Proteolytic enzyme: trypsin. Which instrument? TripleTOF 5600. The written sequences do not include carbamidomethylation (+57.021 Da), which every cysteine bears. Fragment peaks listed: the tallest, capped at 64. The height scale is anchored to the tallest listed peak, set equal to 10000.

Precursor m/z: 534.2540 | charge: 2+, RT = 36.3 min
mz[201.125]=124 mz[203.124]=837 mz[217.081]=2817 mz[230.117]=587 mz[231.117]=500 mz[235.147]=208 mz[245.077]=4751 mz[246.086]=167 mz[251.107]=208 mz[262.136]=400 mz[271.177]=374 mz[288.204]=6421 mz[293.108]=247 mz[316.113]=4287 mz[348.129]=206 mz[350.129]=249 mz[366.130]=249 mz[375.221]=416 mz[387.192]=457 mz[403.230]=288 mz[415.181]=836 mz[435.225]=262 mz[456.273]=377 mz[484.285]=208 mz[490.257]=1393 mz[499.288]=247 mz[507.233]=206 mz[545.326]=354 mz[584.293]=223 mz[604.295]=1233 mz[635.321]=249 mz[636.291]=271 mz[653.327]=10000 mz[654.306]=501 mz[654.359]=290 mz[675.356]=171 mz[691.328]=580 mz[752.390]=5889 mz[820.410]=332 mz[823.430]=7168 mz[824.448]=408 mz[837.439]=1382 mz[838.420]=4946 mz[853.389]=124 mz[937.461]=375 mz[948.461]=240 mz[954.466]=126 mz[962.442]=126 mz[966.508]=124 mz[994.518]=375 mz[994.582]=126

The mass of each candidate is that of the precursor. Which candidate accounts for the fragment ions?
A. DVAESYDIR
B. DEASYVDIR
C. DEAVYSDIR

The answer is C, DEAVYSDIR.

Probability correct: 99%
Ions assigned: 653.327 [y5] | 823.430 [y7] | 288.204 [y2] | 752.390 [y6] | 245.077 [b2] | 316.113 [b3] | 217.081 [a2] | 490.257 [y4] | 415.181 [b4] | 271.177 [y2-NH3] | 403.230 [y3] | 636.291 [y5-NH3] | 366.130 [YSD internal] | 635.321 [y5-H2O]